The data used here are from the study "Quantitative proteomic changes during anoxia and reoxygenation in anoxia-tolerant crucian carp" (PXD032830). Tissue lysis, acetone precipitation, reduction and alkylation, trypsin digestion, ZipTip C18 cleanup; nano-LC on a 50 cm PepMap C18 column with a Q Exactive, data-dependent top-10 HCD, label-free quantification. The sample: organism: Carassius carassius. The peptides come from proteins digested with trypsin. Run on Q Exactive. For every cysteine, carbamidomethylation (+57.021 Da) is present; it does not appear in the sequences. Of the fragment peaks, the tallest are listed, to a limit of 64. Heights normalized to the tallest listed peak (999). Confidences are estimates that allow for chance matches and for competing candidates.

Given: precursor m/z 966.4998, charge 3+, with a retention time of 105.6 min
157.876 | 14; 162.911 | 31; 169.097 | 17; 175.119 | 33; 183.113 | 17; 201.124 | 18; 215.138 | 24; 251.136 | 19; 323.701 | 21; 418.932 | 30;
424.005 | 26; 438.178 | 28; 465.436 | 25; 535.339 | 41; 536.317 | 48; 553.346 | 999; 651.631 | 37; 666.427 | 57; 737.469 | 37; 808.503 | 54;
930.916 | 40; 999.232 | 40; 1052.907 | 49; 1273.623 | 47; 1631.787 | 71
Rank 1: VTLEYRPVIDNSLNAEDCAAIPPAIR
Estimated probability: 90%
PTMs: only the fixed ones
Theoretical neutral mass: 2896.4753 Da
Precursor error: +0.8 ppm
Matched intensity: 71%
Cleavages seen: 7 of 25
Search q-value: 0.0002
Residues whose order the peaks leave open: V1-T2, L3-I9, D10-C18, P22-I25
Labelled peaks: 169.097: internal PA, 175.119: y1, 183.113: b2-18, 201.124: b2, 215.138: internal TL, 536.317: b9^2, 553.346: y5, 666.427: y6, 737.469: y7, 808.503: y8